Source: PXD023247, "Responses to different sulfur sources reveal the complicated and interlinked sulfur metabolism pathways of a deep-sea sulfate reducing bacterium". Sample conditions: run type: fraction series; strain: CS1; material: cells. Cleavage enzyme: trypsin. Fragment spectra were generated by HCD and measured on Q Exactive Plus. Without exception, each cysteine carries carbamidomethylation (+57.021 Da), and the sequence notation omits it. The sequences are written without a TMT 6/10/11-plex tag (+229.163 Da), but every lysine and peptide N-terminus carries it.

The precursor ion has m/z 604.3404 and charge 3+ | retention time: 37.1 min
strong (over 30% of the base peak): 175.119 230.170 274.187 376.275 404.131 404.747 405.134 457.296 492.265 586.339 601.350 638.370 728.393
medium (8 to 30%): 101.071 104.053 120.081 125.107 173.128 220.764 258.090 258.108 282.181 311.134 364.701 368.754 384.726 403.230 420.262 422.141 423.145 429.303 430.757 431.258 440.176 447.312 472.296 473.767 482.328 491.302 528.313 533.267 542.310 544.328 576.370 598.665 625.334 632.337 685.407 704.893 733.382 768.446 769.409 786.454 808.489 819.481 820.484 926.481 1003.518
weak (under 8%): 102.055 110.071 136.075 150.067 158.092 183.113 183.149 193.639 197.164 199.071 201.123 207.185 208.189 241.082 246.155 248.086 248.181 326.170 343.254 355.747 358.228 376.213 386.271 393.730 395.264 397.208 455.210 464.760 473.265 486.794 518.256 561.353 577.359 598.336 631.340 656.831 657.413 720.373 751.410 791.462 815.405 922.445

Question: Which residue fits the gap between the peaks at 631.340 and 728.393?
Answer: For a gap of 97.053, the match is proline (P), with residue mass 97.053.

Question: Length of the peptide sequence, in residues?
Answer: Residues: 13.

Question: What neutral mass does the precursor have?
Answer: 1809.999 Da, obtained as 3 × (m/z − 1.00728).

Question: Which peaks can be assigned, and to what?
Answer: 175.119 y1+, 274.187 y2+, 403.230 y3+, 518.256 y4+, 631.340 y5+, 728.393 y6+, 364.701 y6++, 1003.518 y8+, 656.831 y11++, 386.271 b1+, 193.639 b1++, 808.489 b5+, 404.747 b5++, 542.310 b7++, 704.893 b10++, 769.409 b11++, 158.092 y1-NH3+, 482.328 b2-NH3+, 791.462 b5-NH3+, 638.370 b9-H2O++, 598.336 p-H2O+++, 598.665 p-NH3+++, 326.170 int PLD, 455.210 int PLDE, 101.071 imm(Q), 102.055 imm(E), 120.081 imm(F), 230.170 whole tag

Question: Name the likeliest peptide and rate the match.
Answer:
1. RLPPDFQPLDEVR, probability 99%

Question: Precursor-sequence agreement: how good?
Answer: Theoretical m/z = 604.3386, thus error = +2.9 ppm.